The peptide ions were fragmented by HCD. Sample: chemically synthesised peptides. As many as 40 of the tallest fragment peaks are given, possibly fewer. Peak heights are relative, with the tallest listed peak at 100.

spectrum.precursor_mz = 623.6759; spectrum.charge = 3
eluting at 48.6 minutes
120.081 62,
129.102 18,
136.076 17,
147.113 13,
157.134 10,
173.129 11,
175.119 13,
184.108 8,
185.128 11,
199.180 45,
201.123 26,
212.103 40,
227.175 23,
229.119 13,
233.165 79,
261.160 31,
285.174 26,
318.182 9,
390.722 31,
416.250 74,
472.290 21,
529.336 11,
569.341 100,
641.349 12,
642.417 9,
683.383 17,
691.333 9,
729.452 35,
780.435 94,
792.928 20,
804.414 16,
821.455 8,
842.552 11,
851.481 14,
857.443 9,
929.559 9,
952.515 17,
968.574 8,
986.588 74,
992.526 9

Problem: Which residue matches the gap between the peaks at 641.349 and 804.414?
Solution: Taking the difference yields 163.065, in agreement with tyrosine (Y), residue mass 163.063.

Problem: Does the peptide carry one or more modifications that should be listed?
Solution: No, there is none to report.

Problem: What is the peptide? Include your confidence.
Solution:
1) LLEGLDYLTAPNPPSIR (99%)

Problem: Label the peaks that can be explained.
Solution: y1 (175.119) | y4 (472.290) | y5 (569.341) | y5++ (285.174) | y6 (683.383) | y7 (780.435) | y7++ (390.722) | y9 (952.515) | b2 (227.175) | b6 (641.349) | b7 (804.414) | a2 (199.180) | internal-SI-CO (173.129) | internal-PN-CO (184.108) | internal-SI (201.123) | internal-PN (212.103) | internal-LD (229.119) | imm(Y) (136.076)

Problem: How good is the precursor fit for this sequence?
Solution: The m/z should be 623.6754 in theory, so the error is +0.8 ppm.